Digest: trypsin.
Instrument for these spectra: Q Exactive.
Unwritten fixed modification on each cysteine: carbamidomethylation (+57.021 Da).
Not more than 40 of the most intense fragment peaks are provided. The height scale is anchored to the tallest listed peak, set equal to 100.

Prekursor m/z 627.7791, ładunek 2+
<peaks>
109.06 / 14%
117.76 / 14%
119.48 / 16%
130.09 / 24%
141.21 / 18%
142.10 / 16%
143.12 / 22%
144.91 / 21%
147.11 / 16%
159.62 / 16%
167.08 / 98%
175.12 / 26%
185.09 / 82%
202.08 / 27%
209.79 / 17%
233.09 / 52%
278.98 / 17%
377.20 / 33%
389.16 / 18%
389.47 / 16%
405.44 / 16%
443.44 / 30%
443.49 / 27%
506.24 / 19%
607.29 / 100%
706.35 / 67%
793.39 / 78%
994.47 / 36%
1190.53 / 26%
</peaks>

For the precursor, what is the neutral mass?
1253.544 Da = 2 × (m/z − 1.00728).

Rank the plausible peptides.
EMSNSVTEAMR, very high

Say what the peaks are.
175.12 y1
202.08 internal SN
233.09 a2
377.20 y3
506.24 y4
607.29 y5
706.35 y6
793.39 y7
994.47 y9

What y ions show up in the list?
y1, y3, y4, y5, y6, y7 and y9.

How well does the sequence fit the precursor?
The expected m/z is 627.7763, making the error +4.5 ppm.

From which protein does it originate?
Methyl-accepting chemotaxis protein (HMPREF9195_00703, A0AA87TFD2, Treponema medium), residues 592 to 602.